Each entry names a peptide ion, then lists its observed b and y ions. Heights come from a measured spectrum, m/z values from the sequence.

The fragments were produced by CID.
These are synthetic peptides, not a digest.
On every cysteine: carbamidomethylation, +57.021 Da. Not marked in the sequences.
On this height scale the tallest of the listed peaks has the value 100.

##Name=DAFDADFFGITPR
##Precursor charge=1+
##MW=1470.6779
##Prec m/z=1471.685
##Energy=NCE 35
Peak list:
543.325,1.0 (y5)
690.393,2.0 (y6)
782.299,2.0 (b7)
837.462,100.0 (y7)
929.368,2.0 (b8)
952.489,5.0 (y8)
986.389,3.0 (b9)
1023.526,92.0 (y9)
1138.553,5.0 (y10)
1200.521,1.0 (b11)
1285.621,5.0 (y11)
1356.658,91.0 (y12)

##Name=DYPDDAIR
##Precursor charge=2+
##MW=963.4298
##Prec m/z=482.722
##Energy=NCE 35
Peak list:
279.098,36.0 (b2)
343.677,81.0 (y6++)
474.267,19.0 (y4)
589.294,2.0 (y5)
686.347,100.0 (y6)
790.325,1.0 (b7)

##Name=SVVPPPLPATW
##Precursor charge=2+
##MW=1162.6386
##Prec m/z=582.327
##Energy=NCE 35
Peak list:
187.108,15.0 (b2)
205.097,21.0 (y1)
286.176,43.0 (b3)
306.145,16.0 (y2)
377.182,2.0 (y3)
383.229,9.0 (b4)
474.235,79.0 (y4)
480.282,17.0 (b5)
684.372,4.0 (y6)
690.419,74.0 (b7)
781.424,21.0 (y7)
858.508,8.0 (b9)
878.477,100.0 (y8)
959.556,35.0 (b10)
977.545,5.0 (y9)

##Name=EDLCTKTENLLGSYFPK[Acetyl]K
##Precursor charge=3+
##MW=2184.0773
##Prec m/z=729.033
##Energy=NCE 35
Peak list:
317.218,3.0 (y2)
358.161,2.0 (b3)
362.705,1.0 (y5++)
414.271,33.0 (y3)
489.216,2.0 (b8++)
491.274,6.0 (y8++)
518.192,2.0 (b4)
546.237,3.0 (b9++)
561.340,45.0 (y4)
602.779,21.0 (b10++)
604.837,4.0 (y10++)
619.239,4.0 (b5)
659.321,42.0 (b11++)
669.359,4.0 (y11++)
687.832,11.0 (b12++)
719.882,34.0 (y12++)
747.334,4.0 (b6)
783.930,2.0 (y13++)
811.435,24.0 (y6)
812.880,15.0 (b14++)
834.454,4.0 (y14++)
848.382,3.0 (b7)
868.456,100.0 (y7)
886.414,25.0 (b15++)
914.469,4.0 (y15++)
934.940,2.0 (b16++)
971.011,4.0 (y16++)
977.424,1.0 (b8)
981.540,17.0 (y8)
1019.993,61.0 (b17++)
1028.525,1.0 (y17++)
1091.467,2.0 (b9)
1204.551,7.0 (b10)
1317.635,3.0 (b11)

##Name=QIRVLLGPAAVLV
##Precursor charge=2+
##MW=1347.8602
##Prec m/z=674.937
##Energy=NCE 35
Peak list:
231.170,3.0 (y2)
330.239,1.0 (y3)
398.251,1.0 (b3)
401.276,1.0 (y4)
439.285,2.0 (b8++)
474.803,3.0 (b9++)
497.319,4.0 (b4)
510.322,38.0 (b10++)
559.856,100.0 (b11++)
569.366,3.0 (y6)
610.404,5.0 (b5)
616.398,98.0 (b12++)
626.387,12.0 (y7)
723.488,11.0 (b6)
739.471,3.0 (y8)
780.509,3.0 (b7)
852.555,2.0 (y9)
948.599,3.0 (b9)
951.624,1.0 (y10)
1019.636,6.0 (b10)
1118.704,13.0 (b11)

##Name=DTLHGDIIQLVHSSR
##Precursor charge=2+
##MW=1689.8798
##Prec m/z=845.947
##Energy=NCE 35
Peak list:
262.151,3.2 (y2)
330.166,3.2 (b3)
349.183,12.9 (y3)
413.730,6.5 (y7++)
433.224,4.8 (b8++)
467.225,19.4 (b4)
470.272,1.6 (y8++)
486.242,77.4 (y4)
497.254,3.2 (b9++)
524.246,29.0 (b5)
526.814,3.2 (y9++)
584.328,8.1 (y10++)
585.310,37.1 (y5)
603.330,3.2 (b11++)
612.838,12.9 (y11++)
639.273,33.9 (b6)
671.859,14.5 (b12++)
681.368,90.3 (y12++)
698.394,37.1 (y6)
715.375,14.5 (b13++)
737.910,27.4 (y13++)
752.357,37.1 (b7)
758.891,6.5 (b14++)
788.434,77.4 (y14++)
826.453,40.3 (y7)
865.441,19.4 (b8)
939.537,54.8 (y8)
993.500,19.4 (b9)
1052.621,50.0 (y9)
1106.584,30.6 (b10)
1167.648,17.7 (y10)
1205.652,46.8 (b11)
1224.670,100.0 (y11)
1342.711,8.1 (b12)
1361.728,12.9 (y12)
1429.743,1.6 (b13)
1474.812,3.2 (y13)

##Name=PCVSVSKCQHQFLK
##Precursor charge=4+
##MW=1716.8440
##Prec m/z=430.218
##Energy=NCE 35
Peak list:
130.602,10.0 (y2++)
147.113,15.0 (y1)
258.091,32.0 (b2)
260.197,16.0 (y2)
267.485,2.0 (y6+++)
268.166,3.0 (y4++)
320.829,5.0 (y7+++)
336.695,7.0 (y5++)
357.159,17.0 (b3)
363.527,6.0 (y8+++)
379.697,2.0 (b7++)
392.538,44.0 (y9+++)
395.183,28.0 (b10+++)
400.724,15.0 (y6++)
407.265,29.0 (y3)
425.561,1.0 (y10+++)
437.869,14.0 (b11+++)
444.191,30.0 (b4)
454.571,8.0 (y11+++)
459.712,4.0 (b8++)
480.740,19.0 (y7++)
486.892,21.0 (b12+++)
487.594,36.0 (y12+++)
523.742,7.0 (b9++)
524.587,23.0 (b13+++)
535.324,62.0 (y4)
540.938,57.0 (y13+++)
543.260,20.0 (b5)
544.787,43.0 (y8++)
588.303,100.0 (y9++)
592.271,22.0 (b10++)
630.292,5.0 (b6)
637.837,10.0 (y10++)
656.300,11.0 (b11++)
672.383,12.0 (y5)
681.353,60.0 (y11++)
729.834,11.0 (b12++)
730.888,11.0 (y12++)
758.387,1.0 (b7)
800.441,1.0 (y6)
960.472,3.0 (y7)

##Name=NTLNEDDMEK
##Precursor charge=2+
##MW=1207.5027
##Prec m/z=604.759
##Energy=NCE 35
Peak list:
216.098,25.3 (b2)
276.155,4.8 (y2)
329.182,16.9 (b3)
407.196,6.0 (y3)
440.671,4.8 (y7++)
443.225,7.2 (b4)
497.213,10.8 (y8++)
522.223,8.4 (y4)
547.737,25.3 (y9++)
572.267,20.5 (b5)
637.250,14.5 (y5)
687.294,4.8 (b6)
766.292,20.5 (y6)
802.321,3.6 (b7)
880.335,100.0 (y7)
933.362,2.4 (b8)
993.419,74.7 (y8)
1062.404,8.4 (b9)

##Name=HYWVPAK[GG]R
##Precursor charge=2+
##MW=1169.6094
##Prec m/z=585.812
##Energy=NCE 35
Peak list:
175.119,5.0 (y1)
301.130,64.0 (b2)
342.169,2.0 (b5++)
417.257,3.0 (y2)
487.209,26.0 (b3)
488.294,6.0 (y3)
498.756,1.0 (b7++)
517.283,10.0 (y7++)
683.330,1.0 (b5)
684.415,37.0 (y5)
870.494,100.0 (y6)
996.505,2.0 (b7)
1033.558,15.0 (y7)

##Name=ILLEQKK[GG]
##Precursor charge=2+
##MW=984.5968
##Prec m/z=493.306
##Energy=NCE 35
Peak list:
227.175,30.0 (b2)
261.156,4.0 (y1)
340.259,7.0 (b3)
380.222,23.0 (y5++)
389.251,4.0 (y2)
436.764,24.0 (y6++)
469.302,6.0 (b4)
517.309,12.0 (y3)
597.361,3.0 (b5)
646.352,25.0 (y4)
725.456,4.0 (b6)
759.436,100.0 (y5)
872.520,4.0 (y6)

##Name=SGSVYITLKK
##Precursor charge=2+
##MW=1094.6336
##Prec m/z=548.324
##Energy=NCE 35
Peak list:
232.093,10.3 (b3)
275.208,5.1 (y2)
331.161,5.1 (b4)
383.247,5.1 (y6++)
388.292,5.1 (y3)
432.781,12.8 (y7++)
475.271,2.6 (b9++)
476.297,35.9 (y8++)
489.340,35.9 (y4)
494.225,7.7 (b5)
504.808,20.5 (y9++)
602.424,33.3 (y5)
607.309,2.6 (b6)
708.356,5.1 (b7)
765.487,100.0 (y6)
821.440,5.1 (b8)
864.555,15.4 (y7)
951.587,7.7 (y8)

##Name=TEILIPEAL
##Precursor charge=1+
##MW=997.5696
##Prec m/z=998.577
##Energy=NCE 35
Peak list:
344.182,8.0 (b3)
429.234,100.0 (y4)
457.266,23.0 (b4)
542.318,16.0 (y5)
570.350,58.0 (b5)
655.403,4.0 (y6)
768.487,3.0 (y7)
796.445,4.0 (b7)
867.482,43.0 (b8)